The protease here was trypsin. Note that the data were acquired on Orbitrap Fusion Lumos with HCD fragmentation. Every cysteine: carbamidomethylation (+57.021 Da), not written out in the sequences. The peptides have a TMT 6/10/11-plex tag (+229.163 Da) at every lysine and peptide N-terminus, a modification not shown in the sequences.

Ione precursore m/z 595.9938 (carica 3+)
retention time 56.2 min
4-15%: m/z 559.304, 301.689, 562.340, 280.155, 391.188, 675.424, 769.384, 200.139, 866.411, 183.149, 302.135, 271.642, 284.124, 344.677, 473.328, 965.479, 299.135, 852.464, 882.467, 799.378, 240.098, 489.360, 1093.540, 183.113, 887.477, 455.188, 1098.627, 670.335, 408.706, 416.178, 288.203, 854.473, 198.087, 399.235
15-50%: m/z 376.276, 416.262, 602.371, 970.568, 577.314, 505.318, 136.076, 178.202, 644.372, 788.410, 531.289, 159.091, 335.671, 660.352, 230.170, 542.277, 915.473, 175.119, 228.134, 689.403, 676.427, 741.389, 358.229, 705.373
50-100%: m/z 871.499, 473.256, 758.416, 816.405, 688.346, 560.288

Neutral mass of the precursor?
From (m/z − 1.00728) × 3 we get 1784.960 Da.

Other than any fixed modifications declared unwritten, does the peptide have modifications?
No reportable modification.

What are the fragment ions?
* 175.12 = y1
* 200.14 = internal QV-CO
* 228.13 = internal QV
* 230.17 = cleaved tag
* 288.20 = y2
* 358.23 = b2
* 399.24 = y3-NH3
* 416.26 = y3
* 473.26 = b3
* 531.29 = y4
* 542.28 = b4-H2O
* 560.29 = b4
* 644.37 = y5
* 660.35 = a5
* 670.34 = b5-H2O
* 688.35 = b5
* 741.39 = y6-NH3
* 758.42 = y6
* 788.41 = a6
* 799.38 = b6-NH3
* 816.41 = b6
* 854.47 = y7-NH3
* 871.50 = y7
* 887.48 = a7
* 915.47 = b7
* 970.57 = y8
* 1098.63 = y9

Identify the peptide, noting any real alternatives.
GADSQQVINIDQLR (99%)

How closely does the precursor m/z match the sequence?
The m/z should be 595.9934 in theory, so the error is +0.7 ppm.